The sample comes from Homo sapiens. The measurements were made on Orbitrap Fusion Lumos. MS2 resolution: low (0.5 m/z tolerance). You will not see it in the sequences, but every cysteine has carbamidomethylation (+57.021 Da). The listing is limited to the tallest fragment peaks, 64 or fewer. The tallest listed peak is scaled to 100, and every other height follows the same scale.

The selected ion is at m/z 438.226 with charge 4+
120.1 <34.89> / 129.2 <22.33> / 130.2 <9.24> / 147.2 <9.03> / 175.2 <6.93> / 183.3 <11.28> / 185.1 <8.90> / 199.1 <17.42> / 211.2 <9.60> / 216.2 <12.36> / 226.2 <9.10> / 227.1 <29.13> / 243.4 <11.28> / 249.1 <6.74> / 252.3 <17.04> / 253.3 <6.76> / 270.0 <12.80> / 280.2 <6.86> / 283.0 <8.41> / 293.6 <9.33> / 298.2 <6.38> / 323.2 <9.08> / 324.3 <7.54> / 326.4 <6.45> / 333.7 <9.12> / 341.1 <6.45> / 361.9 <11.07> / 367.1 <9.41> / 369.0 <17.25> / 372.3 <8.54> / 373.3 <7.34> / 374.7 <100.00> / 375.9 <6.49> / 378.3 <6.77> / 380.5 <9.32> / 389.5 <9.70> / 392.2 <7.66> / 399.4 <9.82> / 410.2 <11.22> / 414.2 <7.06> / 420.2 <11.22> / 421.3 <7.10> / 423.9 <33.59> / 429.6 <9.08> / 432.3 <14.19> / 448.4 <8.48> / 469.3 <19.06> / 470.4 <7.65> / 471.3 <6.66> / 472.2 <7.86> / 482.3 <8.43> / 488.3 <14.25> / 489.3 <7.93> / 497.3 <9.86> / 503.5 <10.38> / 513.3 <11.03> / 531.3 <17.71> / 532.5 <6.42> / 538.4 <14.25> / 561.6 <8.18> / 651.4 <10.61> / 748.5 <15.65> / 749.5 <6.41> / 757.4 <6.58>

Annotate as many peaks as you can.
y1 +K 147.2; y3 +PK 372.3; y4 +P 469.3; y7++ +PLS[+79.9663] 423.9; y8++ +F 497.3; b2 +SK 216.2; b4 +ES 432.3; b5 +V 531.3; b7 +PE 757.4; y5-H3PO4 538.4; y7-H3PO4 748.5; y8-H3PO4++ 448.4; b2-NH3 199.1; b5-H2O or y9-H3PO4++ 513.3; y10-H3PO4++ or y9++ 561.6; immonium F 120.1; y4 isotope 470.4; b5 isotope 532.5

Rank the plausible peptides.
SKESVPEFPLS[+79.9663]PPKK, almost certain

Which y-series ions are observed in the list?
y1, y3, y4, y7 and y8.

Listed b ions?
b2, b4, b5 and b7.

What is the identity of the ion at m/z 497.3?
m/z 497.3 corresponds to y8++, i.e. the last 8 residues (FPLSPPKK), charge 2+.